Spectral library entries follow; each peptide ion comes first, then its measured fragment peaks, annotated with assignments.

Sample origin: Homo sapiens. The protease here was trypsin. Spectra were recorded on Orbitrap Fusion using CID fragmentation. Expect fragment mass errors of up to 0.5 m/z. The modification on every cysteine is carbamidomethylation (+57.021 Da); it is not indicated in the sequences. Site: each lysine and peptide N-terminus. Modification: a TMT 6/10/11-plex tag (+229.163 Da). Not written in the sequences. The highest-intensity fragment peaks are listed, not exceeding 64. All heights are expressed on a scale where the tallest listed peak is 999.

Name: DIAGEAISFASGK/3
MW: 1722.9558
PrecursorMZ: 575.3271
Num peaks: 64
287.2 24
360.9 65
376.3 284 y1
377.2 68 y1 M+1
393.5 40
394.2 26
404.4 60
413.5 57
433.3 471 y2
434.3 114 y2 M+1
447.3 38
450.4 174 b7++
461.0 36
470.5 19
485.0 167 b8-H2O++
489.2 26
494.2 117 b8++
502.1 46
509.9 40
519.7 34
520.4 274 y3
521.3 78 y3 M+1
531.3 22
537.5 25
543.6 34
547.2 21
548.4 27
552.2 29
554.3 20
557.2 60
558.5 810 b9-H2O++
560.0 21
560.7 28
561.6 36
563.5 104
566.3 93
567.0 64
569.4 141 prec-H2O+++
591.3 125 y4
592.3 46 y4 M+1
603.4 999
632.7 57
637.9 22
640.0 39
642.4 100
646.6 929 b11++
666.3 215 b12-H2O++ or b12-NH3++
674.5 23
675.3 69
715.3 38 b5
720.4 19
785.1 23
786.3 81 b6
787.3 20 b6 M+1
806.0 27
807.2 27
825.4 35 y6
899.3 63 b7
900.3 54
905.9 20
968.3 61
969.3 43
986.2 35
987.2 36
P(correct): 0.99

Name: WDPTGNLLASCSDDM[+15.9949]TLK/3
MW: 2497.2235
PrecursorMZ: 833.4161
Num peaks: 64
376.4 948 y1
451.0 158 b6++
473.5 173
489.5 485 y2
507.5 808
531.4 224 b2
555.4 162
557.8 195
564.1 773
590.7 663 y3 or b9-H2O++
599.5 999 b9++
607.9 224 y8++
636.4 438
637.4 189
642.8 528 b10++
651.5 518 y9++
657.5 819
658.5 361
687.1 291 y10++
721.0 168
737.4 195 y4
743.5 187 y11++
756.5 351
757.5 223
791.0 224 y12-H2O++
799.6 176
803.9 315
806.2 405
808.8 238
812.5 666
815.5 230
818.8 246
821.6 497
824.7 193
852.7 208 y5
891.2 184
892.3 207
900.3 383 b6
946.1 180 b15-H2O++
950.6 464
955.0 196 b15++
961.4 203
967.2 362 y6
984.4 199 y16++
996.7 510 b16-H2O++
1005.8 177 b16++
1008.2 356
1009.3 469
1013.6 851 b7
1029.4 217
1030.5 295
1052.6 323
1053.3 668 b17-H2O++
1054.6 674 y7
1062.0 332 b17++
1106.7 271
1126.4 608
1127.5 294
1197.4 950
1198.5 428
1214.3 177
1284.5 327
1301.4 288 y9
1507.9 164
P(correct): 0.99